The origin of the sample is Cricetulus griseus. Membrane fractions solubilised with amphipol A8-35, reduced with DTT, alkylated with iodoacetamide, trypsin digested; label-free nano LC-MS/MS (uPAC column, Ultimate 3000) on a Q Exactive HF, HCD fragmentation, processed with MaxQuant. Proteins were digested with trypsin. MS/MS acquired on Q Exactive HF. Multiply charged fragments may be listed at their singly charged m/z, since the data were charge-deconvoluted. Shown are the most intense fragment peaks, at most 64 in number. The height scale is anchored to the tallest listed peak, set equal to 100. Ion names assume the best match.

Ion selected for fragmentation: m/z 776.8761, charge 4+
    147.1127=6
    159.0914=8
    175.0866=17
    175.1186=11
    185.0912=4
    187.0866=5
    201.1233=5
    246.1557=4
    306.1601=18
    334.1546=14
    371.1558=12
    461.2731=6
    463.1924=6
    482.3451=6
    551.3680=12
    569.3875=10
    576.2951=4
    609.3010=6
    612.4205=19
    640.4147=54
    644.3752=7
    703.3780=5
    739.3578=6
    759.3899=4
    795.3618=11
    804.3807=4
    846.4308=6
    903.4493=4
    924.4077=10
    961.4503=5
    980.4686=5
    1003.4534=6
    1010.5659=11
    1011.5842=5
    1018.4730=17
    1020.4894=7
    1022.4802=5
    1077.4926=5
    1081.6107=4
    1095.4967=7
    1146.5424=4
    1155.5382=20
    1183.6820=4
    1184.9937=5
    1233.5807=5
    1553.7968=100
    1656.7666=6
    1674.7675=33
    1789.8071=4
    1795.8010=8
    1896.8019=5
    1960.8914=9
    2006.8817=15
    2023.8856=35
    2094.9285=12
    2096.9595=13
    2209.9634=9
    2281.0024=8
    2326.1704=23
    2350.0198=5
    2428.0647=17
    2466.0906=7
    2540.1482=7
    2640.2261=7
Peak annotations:
| m/z | ion |
|---|---|
| 147.11 | y1 +K |
| 461.27 | y4 +NSL |
| 576.30 | y5 +D |
| 739.36 | y6 +Y |
| 1795.80 | y15 |
| 2023.89 | y17 +PM |
| 2094.93 | y18 +A |
| 2209.96 | y19 +D |
| 2281.00 | y20 +A |
| 482.35 | b4 |
| 640.41 | b6 +SA |
| 1010.57 | b10 |
| 1081.61 | b11 +A |
| 2006.88 | y17-NH3 |
| 1003.45 | y17-H2O^2 |
| 2350.02 | y21-H2O |
| 551.37 | b5-H2O |
| 612.42 | a6 |
| 371.16 | int. PSAD |
Sequence: RVIISAPSADAPMFVMGVNQDKYDNSLK with a calcium ion in place of two protons (+37.947 Da); the site is not settled, probability 0.40
Measured neutral mass: 3103.475 Da